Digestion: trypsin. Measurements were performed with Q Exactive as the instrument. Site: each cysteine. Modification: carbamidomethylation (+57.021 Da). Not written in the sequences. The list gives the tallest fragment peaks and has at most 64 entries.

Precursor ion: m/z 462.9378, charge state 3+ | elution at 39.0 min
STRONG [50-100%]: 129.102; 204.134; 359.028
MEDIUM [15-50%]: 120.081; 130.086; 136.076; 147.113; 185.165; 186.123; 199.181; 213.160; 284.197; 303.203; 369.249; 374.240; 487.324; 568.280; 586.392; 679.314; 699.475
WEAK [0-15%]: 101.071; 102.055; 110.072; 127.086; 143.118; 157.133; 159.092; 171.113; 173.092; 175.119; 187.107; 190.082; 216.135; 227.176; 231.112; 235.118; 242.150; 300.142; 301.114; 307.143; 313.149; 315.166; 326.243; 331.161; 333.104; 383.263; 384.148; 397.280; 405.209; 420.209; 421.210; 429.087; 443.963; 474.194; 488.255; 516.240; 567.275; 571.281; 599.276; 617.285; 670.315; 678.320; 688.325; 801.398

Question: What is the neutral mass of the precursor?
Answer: 1385.792 Da, from (m/z − 1.00728) × 3.

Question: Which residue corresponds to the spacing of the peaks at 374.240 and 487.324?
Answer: The residue matching the gap of 113.084 is leucine or isoleucine (L/I), residue mass 113.084.

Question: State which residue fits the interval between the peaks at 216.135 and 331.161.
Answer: The separation is 115.026, consistent with aspartate (D) at residue mass 115.027.

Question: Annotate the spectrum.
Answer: imm(Q) 101.071, y_1-H2O 129.102, y_1-NH3 130.086, internal AV-CO 143.118, y_1 147.113, internal AV 171.113, internal TA 173.092, internal LV-CO 185.165, y_2-H2O 186.123, y_2-NH3 187.107, y_2 204.134, internal LV 213.160, b_2 216.135, internal ALV 284.197, b_6-H2O++ 300.142, internal DGQ 301.114, y_3 303.203, b_3-H2O 313.149, internal LVL 326.243, b_3 331.161, y_4 374.240, internal VLAV 383.263, internal ALVL 397.280, y_5 487.324, b_5 516.240, y_6 586.392, b_6-H2O 599.276, b_6 617.285, b_7-H2O 670.315, b_7 688.325, y_7 699.475

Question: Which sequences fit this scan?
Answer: SKDGQTALVLAVGK
Estimated confidence: 99%